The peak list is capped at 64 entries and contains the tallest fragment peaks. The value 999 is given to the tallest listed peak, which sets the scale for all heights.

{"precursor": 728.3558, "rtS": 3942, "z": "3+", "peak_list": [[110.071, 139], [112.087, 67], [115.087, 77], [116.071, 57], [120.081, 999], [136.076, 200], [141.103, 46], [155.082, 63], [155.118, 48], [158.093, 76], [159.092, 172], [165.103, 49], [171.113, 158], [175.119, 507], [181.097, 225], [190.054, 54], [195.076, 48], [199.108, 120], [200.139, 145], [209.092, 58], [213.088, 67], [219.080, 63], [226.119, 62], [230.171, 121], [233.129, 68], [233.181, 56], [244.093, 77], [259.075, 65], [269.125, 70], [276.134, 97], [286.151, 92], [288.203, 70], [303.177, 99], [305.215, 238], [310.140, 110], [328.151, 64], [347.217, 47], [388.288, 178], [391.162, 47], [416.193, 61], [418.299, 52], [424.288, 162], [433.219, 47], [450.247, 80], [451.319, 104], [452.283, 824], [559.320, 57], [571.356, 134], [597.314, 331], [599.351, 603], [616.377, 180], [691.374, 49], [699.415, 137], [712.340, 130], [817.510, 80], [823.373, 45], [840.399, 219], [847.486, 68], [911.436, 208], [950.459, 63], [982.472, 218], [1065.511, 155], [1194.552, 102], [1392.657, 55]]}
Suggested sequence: (tmtpro)-FFQPTEM(ox)AAQDFFQR, 99%
PTMs: a TMTpro tag on the N-terminus and oxidation on M7 | Chemical formula: C94[13C]7H144N22[15N]2O28S | Share of listed intensity explained: 71% | Backbone bonds with an ion: 10 of 14 | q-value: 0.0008 | Protein: AP-2 complex subunit alpha-1 (AP2A1, O95782) | Organism: Homo sapiens | Measured neutral mass: 2182.046 Da | Residues the ladder does not order: Q3-M7
Identified fragments: 112.087 is Imm-R-NH3 | 120.081 is Imm-F | 158.093 is y1-NH3 | 171.113 is internal PT-CO | 175.119 is y1 | 181.097 is internal PT-H2O | 199.108 is internal PT | 219.080 is internal M(ox)A | 226.119 is internal QP | 244.093 is internal QD | 276.134 is internal FQ | 286.151 is y2-NH3 | 303.177 is y2 | 305.215 is cleaved tag | 310.140 is internal PTE-H2O | 328.151 is internal PTE | 391.162 is internal QDF | 424.288 is a1 | 433.219 is y3-NH3 | 450.247 is y3 | 452.283 is b1 | 571.356 is a2 | 597.314 is y4 | 599.351 is b2 | 699.415 is a3 | 712.340 is y5 | 823.373 is y6-NH3 | 840.399 is y6 | 911.436 is y7 | 982.472 is y8 | 1065.511 is y9-CH4SO | 1194.552 is y10-CH4SO | 1392.657 is y12-CH4SO

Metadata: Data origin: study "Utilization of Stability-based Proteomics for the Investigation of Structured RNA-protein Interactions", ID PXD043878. Sample origin: Homo sapiens. Sample conditions: strain: LNCaP; material: nuclear lysate. The peptides result from digestion with trypsin. Mass spectrometer: Orbitrap Exploris 480. Fragmentation method: HCD.